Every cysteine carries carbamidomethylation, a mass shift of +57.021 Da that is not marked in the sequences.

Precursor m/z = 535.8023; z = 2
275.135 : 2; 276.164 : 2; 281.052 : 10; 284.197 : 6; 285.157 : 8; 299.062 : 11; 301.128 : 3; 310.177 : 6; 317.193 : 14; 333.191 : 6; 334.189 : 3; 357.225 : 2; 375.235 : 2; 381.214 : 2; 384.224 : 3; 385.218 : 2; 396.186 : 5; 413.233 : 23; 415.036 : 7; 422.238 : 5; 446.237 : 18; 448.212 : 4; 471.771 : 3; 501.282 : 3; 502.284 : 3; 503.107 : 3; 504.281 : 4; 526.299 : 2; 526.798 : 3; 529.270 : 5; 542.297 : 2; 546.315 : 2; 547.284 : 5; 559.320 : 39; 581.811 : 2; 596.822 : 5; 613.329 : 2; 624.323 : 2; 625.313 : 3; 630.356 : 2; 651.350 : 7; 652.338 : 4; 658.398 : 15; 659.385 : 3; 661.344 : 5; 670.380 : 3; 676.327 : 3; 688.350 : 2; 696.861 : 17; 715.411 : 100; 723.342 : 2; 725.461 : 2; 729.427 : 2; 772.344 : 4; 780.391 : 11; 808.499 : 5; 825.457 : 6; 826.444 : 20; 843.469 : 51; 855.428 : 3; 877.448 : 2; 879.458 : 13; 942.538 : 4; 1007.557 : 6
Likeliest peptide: GAVQGVLEAAR
Estimated confidence: secure
PTMs: none
Elemental formula: C45H79N15O15
Share of listed intensity explained: 59%
Bonds covered: 6 of 10
Precursor neutral mass: 1069.590 Da
Interpreted peaks:
| m/z | ion |
|---|---|
| 317.19 | y3 |
| 446.24 | y4 |
| 559.32 | y5 |
| 715.41 | y7 |
| 843.47 | y8 |
| 422.24 | y8^2+ |
| 942.54 | y9 |
| 471.77 | y9^2+ |
| 542.30 | y5-NH3 |
| 826.44 | y8-NH3 |
| 413.23 | y8-H2O^2+ |
| 396.19 | b5-NH3 |
| 879.46 | b10-NH3 |
| 526.80 | precursor-H2O^2+ |
| 285.16 | VQG internal |
| 384.22 | VQGV internal |
Likely interfering peptide: TLAEGQKVEFEVTR/3 at m/z 536.29, with y3 375.24, y4 504.28, y5 651.35, y6 780.39, y8 1007.56

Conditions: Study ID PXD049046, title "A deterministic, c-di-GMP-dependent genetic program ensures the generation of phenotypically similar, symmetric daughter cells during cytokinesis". organism=Myxococcus xanthus. Sample conditions: material: cells; treatment: biotin 100 µM and cephalexin 35 µg/ml; time: 4 h; medium: 1% CTT liquid medium; extract: streptavidin enrichment of biotinylated proteins, on-bead tryptic digest. Digestion protease: trypsin. Acquired on Orbitrap Exploris 480 with HCD.